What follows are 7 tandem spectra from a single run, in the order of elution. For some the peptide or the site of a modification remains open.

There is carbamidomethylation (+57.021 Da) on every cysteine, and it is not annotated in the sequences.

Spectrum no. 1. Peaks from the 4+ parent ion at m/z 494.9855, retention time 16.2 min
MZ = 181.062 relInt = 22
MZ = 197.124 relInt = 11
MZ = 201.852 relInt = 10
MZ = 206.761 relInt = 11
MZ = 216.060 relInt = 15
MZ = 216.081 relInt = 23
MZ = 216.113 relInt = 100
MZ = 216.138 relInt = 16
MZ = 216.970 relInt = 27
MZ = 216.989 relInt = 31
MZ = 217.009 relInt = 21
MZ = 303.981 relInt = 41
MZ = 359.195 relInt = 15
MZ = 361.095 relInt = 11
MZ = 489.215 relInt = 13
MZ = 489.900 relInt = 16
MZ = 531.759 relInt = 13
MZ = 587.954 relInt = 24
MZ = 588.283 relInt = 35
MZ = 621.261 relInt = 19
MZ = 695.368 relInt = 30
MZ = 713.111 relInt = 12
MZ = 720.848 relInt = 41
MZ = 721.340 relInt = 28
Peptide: SQPSHPSGHHETPPAAPDK [90%]
Mods: none; Molecular formula: C84H125N27O29; Share of listed intensity explained: 32%; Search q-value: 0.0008; Protein: Neural cell adhesion molecule L1-like protein (CHL1, A0A3Q1NDP4)
Fragment annotation: y3+ (359.20), y10++ (531.76), y17+++ (587.95), y17+++ isotope (588.28), y7+ (695.37), y14++ (720.85), b7+ (721.34)

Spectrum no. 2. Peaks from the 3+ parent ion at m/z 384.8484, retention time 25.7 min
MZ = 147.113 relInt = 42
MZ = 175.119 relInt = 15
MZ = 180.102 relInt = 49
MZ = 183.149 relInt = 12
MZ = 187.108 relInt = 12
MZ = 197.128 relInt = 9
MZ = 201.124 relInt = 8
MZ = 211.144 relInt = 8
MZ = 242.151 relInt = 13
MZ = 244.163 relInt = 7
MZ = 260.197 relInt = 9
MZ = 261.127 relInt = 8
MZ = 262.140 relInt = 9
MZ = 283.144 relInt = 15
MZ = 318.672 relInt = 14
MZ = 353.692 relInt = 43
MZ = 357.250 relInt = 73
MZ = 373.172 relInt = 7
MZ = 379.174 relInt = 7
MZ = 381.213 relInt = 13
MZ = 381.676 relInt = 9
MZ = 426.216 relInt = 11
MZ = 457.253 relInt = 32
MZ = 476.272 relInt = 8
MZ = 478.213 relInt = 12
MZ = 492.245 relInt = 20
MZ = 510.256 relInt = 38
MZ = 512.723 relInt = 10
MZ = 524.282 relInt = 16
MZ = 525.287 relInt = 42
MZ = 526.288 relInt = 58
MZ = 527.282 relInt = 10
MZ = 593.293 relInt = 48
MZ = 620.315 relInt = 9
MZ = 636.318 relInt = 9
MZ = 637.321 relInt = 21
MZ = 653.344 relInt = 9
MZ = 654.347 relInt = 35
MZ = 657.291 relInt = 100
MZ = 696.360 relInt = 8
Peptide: KFDFHSEDK [90%]
Mods: none; Molecular formula: C52H73N13O17; Share of listed intensity explained: 12%; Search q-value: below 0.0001; Protein: Complement component C7 (C7, Q29RQ1)
Fragment annotation: y1+ (147.11), b4-NH3++ (261.13), y2+ (262.14), y3-H2O+ (373.17), precursor-NH3+++ (379.17), b6++ (381.68), y4+ (478.21), y8++ (512.72)

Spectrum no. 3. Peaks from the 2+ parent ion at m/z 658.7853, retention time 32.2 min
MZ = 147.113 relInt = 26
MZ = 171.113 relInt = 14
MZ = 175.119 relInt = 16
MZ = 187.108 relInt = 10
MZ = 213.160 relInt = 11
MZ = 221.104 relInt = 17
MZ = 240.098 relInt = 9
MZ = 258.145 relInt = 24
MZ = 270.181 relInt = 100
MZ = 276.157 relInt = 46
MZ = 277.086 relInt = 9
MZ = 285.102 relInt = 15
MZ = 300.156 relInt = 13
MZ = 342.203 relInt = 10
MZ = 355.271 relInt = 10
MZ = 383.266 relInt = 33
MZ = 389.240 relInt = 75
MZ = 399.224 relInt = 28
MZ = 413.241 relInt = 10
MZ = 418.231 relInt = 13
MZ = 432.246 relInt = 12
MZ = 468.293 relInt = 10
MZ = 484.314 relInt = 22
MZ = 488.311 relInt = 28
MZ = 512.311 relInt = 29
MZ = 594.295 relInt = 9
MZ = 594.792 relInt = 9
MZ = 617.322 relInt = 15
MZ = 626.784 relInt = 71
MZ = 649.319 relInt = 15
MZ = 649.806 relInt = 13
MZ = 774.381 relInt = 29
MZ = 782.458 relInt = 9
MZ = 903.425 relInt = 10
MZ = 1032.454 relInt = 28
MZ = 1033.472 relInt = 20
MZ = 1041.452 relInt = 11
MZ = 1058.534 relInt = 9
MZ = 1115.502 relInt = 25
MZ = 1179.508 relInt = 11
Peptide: HM[+15.9949]EEPLEMER [90%]
Mods: oxidation on M2; Molecular formula: C53H85N15O20S2; Share of listed intensity explained: 22%; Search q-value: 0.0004; Protein: Cytoglobin (CYGB, E1BMU2)
Fragment annotation: y1+ (175.12), b2-CH4SO+ (221.10), b2+ (285.10), precursor-CH4SO++ (626.78), y6+ (774.38), y7+ (903.43), y9-CH4SO+ (1115.50), y9+ (1179.51)

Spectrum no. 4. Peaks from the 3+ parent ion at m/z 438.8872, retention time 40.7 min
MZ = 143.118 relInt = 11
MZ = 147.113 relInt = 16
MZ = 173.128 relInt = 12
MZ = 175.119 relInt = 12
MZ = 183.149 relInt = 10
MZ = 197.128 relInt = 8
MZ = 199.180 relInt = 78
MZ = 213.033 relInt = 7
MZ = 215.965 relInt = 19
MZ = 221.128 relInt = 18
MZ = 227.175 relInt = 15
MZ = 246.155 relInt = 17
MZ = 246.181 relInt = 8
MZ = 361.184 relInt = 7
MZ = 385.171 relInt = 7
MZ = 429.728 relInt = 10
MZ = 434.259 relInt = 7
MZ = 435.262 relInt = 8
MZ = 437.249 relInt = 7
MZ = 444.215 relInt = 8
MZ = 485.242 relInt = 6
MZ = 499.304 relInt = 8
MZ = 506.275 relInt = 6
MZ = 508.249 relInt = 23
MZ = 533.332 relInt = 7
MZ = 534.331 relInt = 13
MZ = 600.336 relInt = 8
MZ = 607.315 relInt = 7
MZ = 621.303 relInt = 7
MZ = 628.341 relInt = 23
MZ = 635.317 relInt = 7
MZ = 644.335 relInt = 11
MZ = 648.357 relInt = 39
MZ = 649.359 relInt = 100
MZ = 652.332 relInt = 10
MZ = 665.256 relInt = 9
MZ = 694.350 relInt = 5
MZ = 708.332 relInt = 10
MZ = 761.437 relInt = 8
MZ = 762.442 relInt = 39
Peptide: HGLEAVSIM[+15.9949]DAR [90%]
Mods: oxidation on M9; Molecular formula: C54H91N17O19S; Share of listed intensity explained: 17%; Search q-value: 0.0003; Protein: Valine--tRNA ligase (VARS1, E1BLV6)
Fragment annotation: y1+ (175.12), y2+ (246.16), y3+ (361.18), y4-CH4SO+ (444.22), b5+ (508.25), b6+ (607.32), y5+ (621.30), y6-CH4SO+ (644.34), b7+ (694.35), y6+ (708.33)

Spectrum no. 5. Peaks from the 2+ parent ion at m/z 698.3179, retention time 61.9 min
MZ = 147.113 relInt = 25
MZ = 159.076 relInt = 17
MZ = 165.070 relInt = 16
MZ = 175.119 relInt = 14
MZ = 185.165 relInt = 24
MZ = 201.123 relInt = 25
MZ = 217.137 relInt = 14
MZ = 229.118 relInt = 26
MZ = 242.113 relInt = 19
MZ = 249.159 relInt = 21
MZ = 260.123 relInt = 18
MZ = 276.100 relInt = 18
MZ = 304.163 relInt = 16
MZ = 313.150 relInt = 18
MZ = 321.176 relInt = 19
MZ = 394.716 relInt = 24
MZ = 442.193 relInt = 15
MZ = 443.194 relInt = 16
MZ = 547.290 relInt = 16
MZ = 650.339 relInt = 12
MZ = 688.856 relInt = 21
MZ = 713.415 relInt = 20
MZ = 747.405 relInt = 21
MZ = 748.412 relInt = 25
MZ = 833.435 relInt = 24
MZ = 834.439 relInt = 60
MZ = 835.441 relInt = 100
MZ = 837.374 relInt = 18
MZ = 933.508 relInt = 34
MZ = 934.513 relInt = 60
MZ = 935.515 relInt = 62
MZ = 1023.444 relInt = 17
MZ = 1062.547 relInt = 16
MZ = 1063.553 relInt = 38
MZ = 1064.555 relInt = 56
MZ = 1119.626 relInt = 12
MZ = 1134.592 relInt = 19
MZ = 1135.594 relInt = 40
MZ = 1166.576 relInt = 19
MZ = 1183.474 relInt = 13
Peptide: VICWAEDM[+15.9949]LDK [90%]
Mods: oxidation on M8; Molecular formula: C60H94N14O20S2; Share of listed intensity explained: 9%; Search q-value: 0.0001; Protein: Methylthioribose-1-phosphate isomerase (MRI1, Q2NL31)
Fragment annotation: y1+ (147.11), a2+ (185.17), y7+ (837.37), y8+ (1023.44), y9+ (1183.47)

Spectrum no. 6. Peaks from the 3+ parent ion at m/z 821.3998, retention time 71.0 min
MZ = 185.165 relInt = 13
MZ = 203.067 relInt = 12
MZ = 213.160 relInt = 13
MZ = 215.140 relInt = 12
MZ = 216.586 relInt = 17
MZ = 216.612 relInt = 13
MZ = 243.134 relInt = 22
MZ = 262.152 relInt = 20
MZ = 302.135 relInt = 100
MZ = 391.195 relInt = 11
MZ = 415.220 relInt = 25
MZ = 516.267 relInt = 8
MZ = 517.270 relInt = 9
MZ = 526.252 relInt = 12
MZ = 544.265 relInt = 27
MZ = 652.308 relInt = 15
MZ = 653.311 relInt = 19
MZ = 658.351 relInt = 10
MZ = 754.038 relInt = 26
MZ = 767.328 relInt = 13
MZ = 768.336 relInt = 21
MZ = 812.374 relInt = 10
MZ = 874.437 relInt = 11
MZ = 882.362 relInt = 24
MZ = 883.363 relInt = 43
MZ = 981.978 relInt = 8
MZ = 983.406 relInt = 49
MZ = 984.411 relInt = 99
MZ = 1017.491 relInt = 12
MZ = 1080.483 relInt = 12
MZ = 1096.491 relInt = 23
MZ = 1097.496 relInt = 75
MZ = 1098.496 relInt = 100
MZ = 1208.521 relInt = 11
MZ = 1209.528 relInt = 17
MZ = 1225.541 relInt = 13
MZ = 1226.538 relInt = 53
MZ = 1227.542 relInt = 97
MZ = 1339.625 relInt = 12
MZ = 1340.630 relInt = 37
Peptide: TTPEASGAPSSDAISRLEEEMRK [60%]
Fragment annotation: b9+ (812.37), y15++ (874.44), y18++ (981.98), y19++ (1017.49), b21++ (1080.48)

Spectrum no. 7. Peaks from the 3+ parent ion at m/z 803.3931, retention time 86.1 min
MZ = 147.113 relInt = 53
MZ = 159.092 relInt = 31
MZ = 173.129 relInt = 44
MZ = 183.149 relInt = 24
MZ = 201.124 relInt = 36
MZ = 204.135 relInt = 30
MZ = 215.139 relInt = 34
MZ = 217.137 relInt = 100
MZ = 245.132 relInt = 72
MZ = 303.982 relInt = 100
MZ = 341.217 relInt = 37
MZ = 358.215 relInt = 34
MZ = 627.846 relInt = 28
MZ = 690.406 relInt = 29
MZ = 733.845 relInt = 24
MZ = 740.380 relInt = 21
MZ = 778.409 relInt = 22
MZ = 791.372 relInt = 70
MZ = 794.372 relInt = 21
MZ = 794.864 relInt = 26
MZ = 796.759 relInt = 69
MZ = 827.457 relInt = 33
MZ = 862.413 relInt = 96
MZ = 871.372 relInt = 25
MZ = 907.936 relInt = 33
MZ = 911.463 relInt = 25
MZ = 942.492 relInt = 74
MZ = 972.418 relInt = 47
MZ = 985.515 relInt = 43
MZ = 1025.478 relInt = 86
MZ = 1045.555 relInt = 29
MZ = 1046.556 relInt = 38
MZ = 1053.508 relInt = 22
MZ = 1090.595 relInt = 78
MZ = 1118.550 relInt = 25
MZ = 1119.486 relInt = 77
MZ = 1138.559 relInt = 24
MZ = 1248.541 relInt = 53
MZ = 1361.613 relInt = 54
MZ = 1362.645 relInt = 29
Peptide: TVTLQGNLDPCALYASEEEIGK [90%]
Mods: only the fixed ones; Molecular formula: C103H166N26O38S; Share of listed intensity explained: 32%; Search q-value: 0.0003; Protein: Uroporphyrinogen decarboxylase (UROD, A0AAA9RWR1)
Fragment annotation: y1+ (147.11), a2+ (173.13), b2+ (201.12), y2+ (204.14), y13++ (733.85), y7+ (791.37), b8+ (827.46), y8+ (862.41), b9+ (942.49), y9+ (1025.48), y10+ (1138.56)

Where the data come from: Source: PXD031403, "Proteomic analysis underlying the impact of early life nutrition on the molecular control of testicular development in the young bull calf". The origin of the sample is Bos taurus. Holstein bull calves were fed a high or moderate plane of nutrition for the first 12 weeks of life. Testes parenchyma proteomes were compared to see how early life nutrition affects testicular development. The sample: material: testes parenchyma. Digest: trypsin. MS2 spectra: HCD, acquired on Q Exactive.